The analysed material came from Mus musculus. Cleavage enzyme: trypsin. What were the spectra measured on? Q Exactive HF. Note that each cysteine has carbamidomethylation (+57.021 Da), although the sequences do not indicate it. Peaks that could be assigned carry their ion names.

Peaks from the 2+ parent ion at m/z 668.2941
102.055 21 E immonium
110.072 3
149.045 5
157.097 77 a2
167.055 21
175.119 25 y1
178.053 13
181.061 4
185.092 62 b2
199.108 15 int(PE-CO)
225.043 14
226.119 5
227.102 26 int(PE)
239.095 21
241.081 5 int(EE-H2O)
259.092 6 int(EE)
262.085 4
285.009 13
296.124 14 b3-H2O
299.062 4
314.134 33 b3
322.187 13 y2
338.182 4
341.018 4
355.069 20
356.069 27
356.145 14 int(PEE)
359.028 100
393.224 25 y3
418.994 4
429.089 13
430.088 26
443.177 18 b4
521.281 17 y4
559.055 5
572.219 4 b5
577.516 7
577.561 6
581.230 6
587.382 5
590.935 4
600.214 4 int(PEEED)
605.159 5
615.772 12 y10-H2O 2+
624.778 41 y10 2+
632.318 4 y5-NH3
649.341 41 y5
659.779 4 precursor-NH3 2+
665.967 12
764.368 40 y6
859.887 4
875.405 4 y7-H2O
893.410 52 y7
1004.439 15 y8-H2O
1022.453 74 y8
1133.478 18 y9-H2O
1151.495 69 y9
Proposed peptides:
* SPEEEDQQAFR (confidence 0.99)
Mods: none
Monoisotopic mass: 1334.5739 Da
Mass error: -0.2 ppm
Share of listed intensity explained: 68%
Organism: Mus musculus
Neutral mass: 1334.574 Da
Residues the ladder does not order: none